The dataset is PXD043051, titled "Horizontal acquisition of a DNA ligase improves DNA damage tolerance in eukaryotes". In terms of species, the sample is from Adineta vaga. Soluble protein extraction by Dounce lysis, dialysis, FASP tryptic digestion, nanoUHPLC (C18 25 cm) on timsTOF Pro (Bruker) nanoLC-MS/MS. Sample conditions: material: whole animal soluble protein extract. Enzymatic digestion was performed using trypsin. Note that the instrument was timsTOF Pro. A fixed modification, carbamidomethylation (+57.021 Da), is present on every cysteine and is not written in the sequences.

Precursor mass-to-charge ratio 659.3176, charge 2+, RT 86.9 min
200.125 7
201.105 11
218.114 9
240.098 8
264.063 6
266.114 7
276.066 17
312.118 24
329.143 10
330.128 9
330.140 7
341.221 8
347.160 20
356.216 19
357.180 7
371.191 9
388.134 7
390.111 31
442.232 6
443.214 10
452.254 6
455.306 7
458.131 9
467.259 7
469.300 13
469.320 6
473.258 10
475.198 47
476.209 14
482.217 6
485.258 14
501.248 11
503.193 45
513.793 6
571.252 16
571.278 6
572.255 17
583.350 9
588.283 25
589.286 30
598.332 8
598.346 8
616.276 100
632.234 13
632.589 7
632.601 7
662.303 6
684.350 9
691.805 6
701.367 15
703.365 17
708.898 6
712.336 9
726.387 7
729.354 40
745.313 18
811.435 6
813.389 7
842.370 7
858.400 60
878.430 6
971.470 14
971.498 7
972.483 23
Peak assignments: 218.114 -> y_2, 347.160 -> y_3, 589.286 -> y_5, 276.066 -> b_2, 390.111 -> b_4, 503.193 -> b_5, 616.276 -> b_6, 729.354 -> b_7, 858.400 -> b_8, 971.498 -> b_9, 329.143 -> y_3-H2O, 330.128 -> y_3-NH3, 442.232 -> y_4-H2O, 443.214 -> y_4-NH3, 571.278 -> y_5-H2O, 572.255 -> y_5-NH3, 684.350 -> y_6-H2O, 475.198 -> a_5, 588.283 -> a_6, 701.367 -> a_7, 341.221 -> int. GGIL, 371.191 -> int. LEQ
Peptide: DCGGILIELEQA (0.99)
Elemental formula: C55H92N14O21S; Theoretical neutral mass: 1316.6282 Da; Precursor error: -5.7 ppm; Cleavages seen: 8 of 11; Observed mass: 1316.621 Da; Order not fixed by the main ion series: D1-C2, Q11-A12